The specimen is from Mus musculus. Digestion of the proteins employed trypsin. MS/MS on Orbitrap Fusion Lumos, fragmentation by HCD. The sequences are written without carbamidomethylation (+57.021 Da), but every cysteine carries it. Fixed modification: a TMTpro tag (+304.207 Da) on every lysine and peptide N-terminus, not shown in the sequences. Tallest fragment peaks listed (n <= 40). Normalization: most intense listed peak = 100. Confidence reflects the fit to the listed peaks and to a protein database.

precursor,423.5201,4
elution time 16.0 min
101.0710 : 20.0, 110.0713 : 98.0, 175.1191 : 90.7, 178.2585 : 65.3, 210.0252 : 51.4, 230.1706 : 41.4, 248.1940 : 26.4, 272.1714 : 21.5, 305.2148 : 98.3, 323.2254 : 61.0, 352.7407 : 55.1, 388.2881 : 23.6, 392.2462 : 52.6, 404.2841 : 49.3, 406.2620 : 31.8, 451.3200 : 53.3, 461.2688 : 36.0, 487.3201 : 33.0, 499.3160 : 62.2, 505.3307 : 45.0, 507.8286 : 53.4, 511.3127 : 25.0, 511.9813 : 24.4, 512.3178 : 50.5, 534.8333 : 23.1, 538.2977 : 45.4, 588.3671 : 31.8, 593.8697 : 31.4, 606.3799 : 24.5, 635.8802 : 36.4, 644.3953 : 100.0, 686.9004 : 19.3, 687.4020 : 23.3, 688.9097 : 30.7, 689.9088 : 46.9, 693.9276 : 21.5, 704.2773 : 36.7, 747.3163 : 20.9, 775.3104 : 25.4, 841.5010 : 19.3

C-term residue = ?
R, that is, arginine.

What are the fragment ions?
175.1191 y1; 272.1714 y2; 352.7407 y3^2+; 507.8286 y6^2+; 593.8697 y8^2+; 644.3953 y9^2+; 404.2841 b1; 505.3307 b2; 606.3799 b3; 499.3160 y6-NH3^2+; 534.8333 y7-NH3^2+; 635.8802 y9-NH3^2+; 487.3201 b2-H2O; 588.3671 b3-H2O; 305.2148 cleaved tag

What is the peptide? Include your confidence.
VTTAPGRKPR
Certainty: 99%

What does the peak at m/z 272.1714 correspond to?
Identity of m/z 272.1714: y2 - the last 2 residues (PR), charge 1+.